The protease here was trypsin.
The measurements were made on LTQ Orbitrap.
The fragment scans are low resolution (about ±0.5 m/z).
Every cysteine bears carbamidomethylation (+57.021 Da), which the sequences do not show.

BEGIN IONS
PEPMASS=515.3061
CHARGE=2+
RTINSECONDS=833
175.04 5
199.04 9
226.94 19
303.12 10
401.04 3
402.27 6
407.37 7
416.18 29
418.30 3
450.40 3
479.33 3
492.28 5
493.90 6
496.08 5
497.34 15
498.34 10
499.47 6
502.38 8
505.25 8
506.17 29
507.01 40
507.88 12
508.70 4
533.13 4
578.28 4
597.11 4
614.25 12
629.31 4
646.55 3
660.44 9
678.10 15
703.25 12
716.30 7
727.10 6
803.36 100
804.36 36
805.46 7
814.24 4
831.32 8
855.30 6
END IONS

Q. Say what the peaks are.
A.
175.04	y1+
199.04	a2+
226.94	b2+
303.12	y2+
401.04	b4+
402.27	y7++
416.18	y3+
506.17	parent-H2O++
507.01	parent-NH3++
614.25	b6+
629.31	y5+
716.30	y6+
803.36	y7+
804.36	y7+ isotope
855.30	b8+

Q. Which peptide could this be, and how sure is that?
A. LISSNVLQR 99%